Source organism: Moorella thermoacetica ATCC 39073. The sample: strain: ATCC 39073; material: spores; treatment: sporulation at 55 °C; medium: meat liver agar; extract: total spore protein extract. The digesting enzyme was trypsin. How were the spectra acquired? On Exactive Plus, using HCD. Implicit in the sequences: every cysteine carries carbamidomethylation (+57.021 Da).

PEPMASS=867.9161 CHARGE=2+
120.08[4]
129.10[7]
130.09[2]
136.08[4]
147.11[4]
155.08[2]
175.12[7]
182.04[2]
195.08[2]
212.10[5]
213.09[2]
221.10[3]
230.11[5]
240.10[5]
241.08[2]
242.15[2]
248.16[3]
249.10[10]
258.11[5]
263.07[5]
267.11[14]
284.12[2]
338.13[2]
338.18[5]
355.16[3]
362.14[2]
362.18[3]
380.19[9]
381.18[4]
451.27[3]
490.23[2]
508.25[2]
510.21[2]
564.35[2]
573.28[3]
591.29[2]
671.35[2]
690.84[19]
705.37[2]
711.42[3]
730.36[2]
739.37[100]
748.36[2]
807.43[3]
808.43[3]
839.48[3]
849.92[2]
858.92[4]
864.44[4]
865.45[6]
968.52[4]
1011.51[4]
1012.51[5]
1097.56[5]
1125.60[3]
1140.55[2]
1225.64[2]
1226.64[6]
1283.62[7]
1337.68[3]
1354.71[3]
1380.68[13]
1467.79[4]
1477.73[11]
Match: QEPPGEEEQFLIYR
Estimated confidence: 99%
Modifications: none
Elemental formula: C78H115N19O26
Theoretical neutral mass: 1733.8261 Da
Precursor mass error: -4.8 ppm
Measured neutral mass: 1733.818 Da
Order not fixed by the main ion series: Q1-E2, G5-E6
Labelled peaks: 120.08: immonium F, 136.08: immonium Y, 155.08: int. PG, 175.12: y1, 230.11: a2, 240.10: b2-H2O, 241.08: b2-NH3, 258.11: b2, 284.12: int. PGE, 338.13: b3-NH3, 338.18: y2, 355.16: b3, 381.18: int. EPPG, 451.27: y3, 510.21: int. PPGEE, 564.35: y4, 690.84: y11^2, 711.42: y5, 730.36: y12-H2O^2, 739.37: y12^2, 839.48: y6, 858.92: parent-H2O^2, 968.52: y7, 1097.56: y8, 1283.62: y10, 1380.68: y11, 1477.73: y12
Probable co-eluting peptide: EHLQTLFGPGYELTK, charge 2, m/z 866.95; its peaks: 147.11: y1, 248.16: y2, 267.11: b2, 380.19: b3, 508.25: b4, 807.43: y7, 864.44: y8, 1011.51: y9, 1225.64: y11